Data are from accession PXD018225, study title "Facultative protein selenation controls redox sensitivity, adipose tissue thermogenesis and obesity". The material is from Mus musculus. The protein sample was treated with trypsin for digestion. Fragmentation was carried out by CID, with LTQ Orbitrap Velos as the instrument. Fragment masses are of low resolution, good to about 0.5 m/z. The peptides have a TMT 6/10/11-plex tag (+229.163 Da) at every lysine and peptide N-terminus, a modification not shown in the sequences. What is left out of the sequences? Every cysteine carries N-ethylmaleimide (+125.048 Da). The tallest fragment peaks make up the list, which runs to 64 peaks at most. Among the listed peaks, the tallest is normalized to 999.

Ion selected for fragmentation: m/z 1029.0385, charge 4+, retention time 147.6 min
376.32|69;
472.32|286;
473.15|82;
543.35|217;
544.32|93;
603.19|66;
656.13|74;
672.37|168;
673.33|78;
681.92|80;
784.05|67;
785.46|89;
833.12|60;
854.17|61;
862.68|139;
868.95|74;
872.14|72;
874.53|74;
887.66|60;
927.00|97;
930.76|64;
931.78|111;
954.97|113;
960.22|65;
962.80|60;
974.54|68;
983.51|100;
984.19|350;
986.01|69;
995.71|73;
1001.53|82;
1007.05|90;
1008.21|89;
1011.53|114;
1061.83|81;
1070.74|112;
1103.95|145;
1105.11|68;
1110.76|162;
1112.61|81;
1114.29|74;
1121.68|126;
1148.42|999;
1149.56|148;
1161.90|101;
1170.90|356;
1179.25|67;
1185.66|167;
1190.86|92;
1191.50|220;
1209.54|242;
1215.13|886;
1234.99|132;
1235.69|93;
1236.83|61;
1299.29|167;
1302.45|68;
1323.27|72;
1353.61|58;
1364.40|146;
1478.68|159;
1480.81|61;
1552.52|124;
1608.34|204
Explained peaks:
472.32 y4
543.35 y5 +A
672.37 y6 +E
785.46 y7 +L
887.66 y14^2
862.68 b15^2
927.00 b16^2 +E
983.51 b17^2 +I
1070.74 b19^2 +SS
1170.90 b21^2 +TV
1234.99 b22^2 +Q
1299.29 b23^2 +E
995.71 y9-NH3
1185.66 b9-H2O
974.54 b17-H2O^2
1061.83 b19-H2O^2
1161.90 b21-H2O^2
473.15 y4 isotope
544.32 y5 isotope
673.33 y6 isotope
Leading candidate: LLISHEAPLTGGFASEISSTVQEECFLNLEAPISR (high, 90%)
Mods: only the fixed ones
Formula: C180[13C]4H291N44[15N]O59S
Calculated monoisotopic mass: 4112.0979 Da
Error: +6.6 ppm
Backbone bonds with an ion: 11 of 34
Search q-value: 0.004
Organism: Mus musculus
Neutral mass: 4112.125 Da
Order not fixed by the main ion series: L1-S15, T20-V21, E24-N28, P32-R35